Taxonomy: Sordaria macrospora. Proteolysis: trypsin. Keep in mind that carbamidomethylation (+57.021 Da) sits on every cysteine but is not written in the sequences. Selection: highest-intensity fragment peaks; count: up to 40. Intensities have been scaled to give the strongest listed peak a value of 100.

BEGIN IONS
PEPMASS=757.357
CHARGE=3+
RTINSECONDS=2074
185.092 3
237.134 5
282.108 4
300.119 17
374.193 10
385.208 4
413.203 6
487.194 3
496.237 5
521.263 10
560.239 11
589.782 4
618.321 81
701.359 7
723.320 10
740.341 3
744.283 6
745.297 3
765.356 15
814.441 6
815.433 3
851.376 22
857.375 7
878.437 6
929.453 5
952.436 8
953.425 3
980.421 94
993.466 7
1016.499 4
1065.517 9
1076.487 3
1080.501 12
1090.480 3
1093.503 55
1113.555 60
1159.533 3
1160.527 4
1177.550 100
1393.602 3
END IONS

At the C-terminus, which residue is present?
Residue: arginine (R).

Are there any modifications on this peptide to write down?
Yes. Modification list: oxidation on M14.

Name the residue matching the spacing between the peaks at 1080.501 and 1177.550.
The interval measures 97.049 and matches proline (P), residue mass 97.053.

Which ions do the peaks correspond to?
internal PS	185.092
b2	237.134
internal PSD-H2O	282.108
internal PSD	300.119
b3	374.193
internal IPSD	413.203
internal HFSD	487.194
b4	521.263
internal PSDLM[Oxidation]	560.239
y6	618.321
y7-CH4SO	701.359
b6	723.320
y7	765.356
y8-CH4SO	814.441
b7	851.376
y8	878.437
b8	980.421
y9	993.466
y10-CH4SO	1016.499
a9	1065.517
b9-NH3	1076.487
y10	1080.501
b9	1093.503
y11-CH4SO	1113.555
y11-H2O	1159.533
y11-NH3	1160.527
y11	1177.550

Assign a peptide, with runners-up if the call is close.
VHHFSDQEIPSDLM[Oxidation]PGTTSR (confidence 99%)